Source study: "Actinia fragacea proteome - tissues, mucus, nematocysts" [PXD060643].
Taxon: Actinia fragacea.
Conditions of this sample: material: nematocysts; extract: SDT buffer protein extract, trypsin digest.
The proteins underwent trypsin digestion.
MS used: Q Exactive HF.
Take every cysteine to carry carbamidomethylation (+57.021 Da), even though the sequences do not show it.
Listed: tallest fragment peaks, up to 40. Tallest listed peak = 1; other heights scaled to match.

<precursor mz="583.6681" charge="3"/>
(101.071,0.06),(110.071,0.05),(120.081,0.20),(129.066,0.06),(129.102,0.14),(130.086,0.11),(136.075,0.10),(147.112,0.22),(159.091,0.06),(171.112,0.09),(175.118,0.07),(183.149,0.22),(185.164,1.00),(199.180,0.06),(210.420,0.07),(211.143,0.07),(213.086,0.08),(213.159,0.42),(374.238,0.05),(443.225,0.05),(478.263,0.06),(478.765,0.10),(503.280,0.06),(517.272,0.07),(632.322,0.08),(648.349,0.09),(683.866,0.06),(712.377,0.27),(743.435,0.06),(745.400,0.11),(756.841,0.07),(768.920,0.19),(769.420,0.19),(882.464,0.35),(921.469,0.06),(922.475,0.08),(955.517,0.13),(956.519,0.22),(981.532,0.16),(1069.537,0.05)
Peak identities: 101.071 is internal GA-28; 110.071 is imm(H); 129.066 is internal GA; 129.102 is y1-18; 130.086 is y1-17; 147.112 is y1; 171.112 is internal LG; 185.164 is a2; 213.159 is b2; 374.238 is y3; 503.280 is y4; 632.322 is y5; 648.349 is y11(2+); 683.866 is y12(2+); 712.377 is y13(2+); 745.400 is y6; 768.920 is y14(2+); 769.420 is y14(2+) M+1; 882.464 is y7; 981.532 is y8
Leading candidate: VILGASNLVHLEENLK [99%]
Modifications: none
Monoisotopic mass: 1747.9832 Da
Precursor error: -0.4 ppm
Backbone bonds with an ion: 11 of 15
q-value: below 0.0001
Observed mass: 1747.982 Da
Stretches of unproven order: V1-I2, S6-L8, N14-L15